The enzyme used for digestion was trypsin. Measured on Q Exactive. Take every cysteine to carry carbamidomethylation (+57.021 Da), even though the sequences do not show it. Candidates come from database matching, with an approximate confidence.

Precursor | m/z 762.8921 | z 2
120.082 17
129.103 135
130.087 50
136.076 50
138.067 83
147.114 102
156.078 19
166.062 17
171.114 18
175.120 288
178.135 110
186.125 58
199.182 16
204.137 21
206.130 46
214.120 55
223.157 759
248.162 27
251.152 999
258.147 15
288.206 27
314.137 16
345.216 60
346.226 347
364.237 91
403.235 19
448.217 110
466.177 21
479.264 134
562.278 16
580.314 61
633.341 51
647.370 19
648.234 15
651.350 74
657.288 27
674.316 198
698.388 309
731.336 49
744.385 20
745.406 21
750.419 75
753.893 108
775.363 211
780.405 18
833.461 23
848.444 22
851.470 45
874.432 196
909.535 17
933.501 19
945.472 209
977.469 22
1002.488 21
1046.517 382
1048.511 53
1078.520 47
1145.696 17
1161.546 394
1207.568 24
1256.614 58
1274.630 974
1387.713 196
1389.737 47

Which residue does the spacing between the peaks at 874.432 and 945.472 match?
The step is 71.040; alanine (A) has residue mass 71.037 and matches it.

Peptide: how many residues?
Length: 14 residues.

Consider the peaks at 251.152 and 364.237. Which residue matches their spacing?
A residue mass of 113.084, that of leucine or isoleucine (L/I), matches the observed gap of 113.085.

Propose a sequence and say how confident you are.
HLLDTAVTPESADR 99%

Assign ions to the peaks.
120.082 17 unknown
129.103 135 unknown
130.087 50 unknown
136.076 50 unknown
138.067 83 unknown
147.114 102 unknown
156.078 19 unknown
166.062 17 unknown
171.114 18 internal AV
175.120 288 y1
178.135 110 unknown
186.125 58 unknown
199.182 16 unknown
204.137 21 unknown
206.130 46 unknown
214.120 55 unknown
223.157 759 a2
248.162 27 unknown
251.152 999 b2
258.147 15 unknown
288.206 27 unknown
314.137 16 internal PES
345.216 60 unknown
346.226 347 b3-H2O
364.237 91 b3
403.235 19 unknown
448.217 110 y4
466.177 21 unknown
479.264 134 b4
562.278 16 unknown
580.314 61 b5
633.341 51 b6-H2O
647.370 19 unknown
648.234 15 unknown
651.350 74 b6
657.288 27 y6-NH3
674.316 198 y6
698.388 309 unknown
731.336 49 unknown
744.385 20 unknown
745.406 21 unknown
750.419 75 b7
753.893 108 precursor-H2O++
775.363 211 y7
780.405 18 unknown
833.461 23 b8-H2O
848.444 22 unknown
851.470 45 b8
874.432 196 y8
909.535 17 unknown
933.501 19 unknown
945.472 209 y9
977.469 22 unknown
1002.488 21 unknown
1046.517 382 y10
1048.511 53 unknown
1078.520 47 unknown
1145.696 17 unknown
1161.546 394 y11
1207.568 24 unknown
1256.614 58 y12-H2O
1274.630 974 y12
1387.713 196 y13
1389.737 47 unknown

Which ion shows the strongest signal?
What appears at m/z 251.152 is b2, namely the first 2 residues (HL), charge 1+.

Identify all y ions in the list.
y1, y4, y6, y7, y8, y9, y10, y11, y12 and y13.

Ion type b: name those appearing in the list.
b2, b3, b4, b5, b6, b7 and b8.

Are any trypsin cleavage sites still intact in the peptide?
Zero missed sites.